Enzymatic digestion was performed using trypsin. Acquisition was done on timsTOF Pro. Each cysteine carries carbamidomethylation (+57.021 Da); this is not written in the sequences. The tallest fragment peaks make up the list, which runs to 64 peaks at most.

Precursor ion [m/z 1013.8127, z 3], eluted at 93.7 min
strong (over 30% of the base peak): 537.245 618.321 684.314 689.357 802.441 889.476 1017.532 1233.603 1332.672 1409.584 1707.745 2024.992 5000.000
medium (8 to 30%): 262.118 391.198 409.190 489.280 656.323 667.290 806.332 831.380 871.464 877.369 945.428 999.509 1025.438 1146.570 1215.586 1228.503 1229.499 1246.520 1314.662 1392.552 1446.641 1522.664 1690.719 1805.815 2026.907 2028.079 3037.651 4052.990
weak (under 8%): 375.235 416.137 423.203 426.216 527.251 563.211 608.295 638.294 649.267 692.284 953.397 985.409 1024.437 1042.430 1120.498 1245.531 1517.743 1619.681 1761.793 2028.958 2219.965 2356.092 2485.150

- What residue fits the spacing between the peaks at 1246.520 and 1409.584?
  Gap 163.064: tyrosine (Y), residue mass 163.063.

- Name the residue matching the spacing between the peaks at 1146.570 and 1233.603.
  A residue mass of 87.032, that of serine (S), matches the observed gap of 87.033.

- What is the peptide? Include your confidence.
  FNFQFFNDGEYLNAVSEQSLAENVTR
Probability correct: 99%
Competing matches: -

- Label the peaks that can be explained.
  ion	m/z
b2	262.12
y3	375.24
internal-YLN	391.20
b3	409.19
internal-FQF	423.20
y4	489.28
b4	537.25
y11-H2O²⁺	608.30
y5	618.32
a5	656.32
b5-NH3	667.29
b5	684.31
y6	689.36
y7	802.44
b6	831.38
y8-H2O	871.46
y8	889.48
b7	945.43
y9-H2O	999.51
y9	1017.53
b8-H2O	1042.43
y10	1146.57
y11-H2O	1215.59
b10-H2O	1228.50
b10-NH3	1229.50
y11	1233.60
b10	1246.52
y12-H2O	1314.66
y12	1332.67
b11-NH3	1392.55
b11	1409.58
y14	1517.74
b12	1522.66
b13-NH3	1619.68
b14-NH3	1690.72
b14	1707.75
b19-H2O	2219.97
y21	2356.09
y22-H2O	2485.15

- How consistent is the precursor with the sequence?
  The calculated m/z equals 1013.8088; accordingly, the error equals +3.8 ppm.